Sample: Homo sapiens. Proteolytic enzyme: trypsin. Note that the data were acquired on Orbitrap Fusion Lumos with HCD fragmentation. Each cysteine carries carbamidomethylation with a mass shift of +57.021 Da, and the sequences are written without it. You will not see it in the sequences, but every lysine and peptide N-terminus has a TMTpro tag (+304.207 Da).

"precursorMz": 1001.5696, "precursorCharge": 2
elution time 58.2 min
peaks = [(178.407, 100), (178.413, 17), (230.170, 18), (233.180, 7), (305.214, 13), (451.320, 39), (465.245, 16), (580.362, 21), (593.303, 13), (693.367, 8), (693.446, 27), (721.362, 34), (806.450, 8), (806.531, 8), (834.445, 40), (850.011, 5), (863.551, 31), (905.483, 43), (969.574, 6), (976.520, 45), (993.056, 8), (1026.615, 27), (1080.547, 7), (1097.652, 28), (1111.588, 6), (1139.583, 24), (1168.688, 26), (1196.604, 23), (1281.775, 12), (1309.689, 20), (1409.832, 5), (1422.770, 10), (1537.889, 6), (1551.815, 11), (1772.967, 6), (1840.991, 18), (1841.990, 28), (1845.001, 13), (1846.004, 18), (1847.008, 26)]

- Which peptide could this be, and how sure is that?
  CQQLAAYGILEK, 0.99

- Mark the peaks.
  y1	451.320
y2	580.362
y3	693.446
y4	806.531
y5	863.551
y6	1026.615
y7	1097.652
y8	1168.688
y9	1281.775
y10	1409.832
y11	1537.889
b1	465.245
b2	593.303
b3	721.362
b4	834.445
b5	905.483
b6	976.520
b7	1139.583
b8	1196.604
b9	1309.689
b10	1422.770
b11	1551.815
a3	693.367
a4	806.450
a7	1111.588
precursor-17^2	993.056
tag ion	305.214

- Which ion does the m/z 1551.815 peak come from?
  The identity of the m/z 1551.815 peak is b11: the first 11 residues (CQQLAAYGILE), charge 1+.

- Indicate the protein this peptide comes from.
  COP9 signalosome complex subunit 4 (COPS4, Q9BT78), residues 255 to 266.

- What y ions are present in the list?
  y1, y2, y3, y4, y5, y6, y7, y8, y9, y10 and y11.

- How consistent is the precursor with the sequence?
  The m/z should be 1001.5680 in theory, so the error is +1.6 ppm.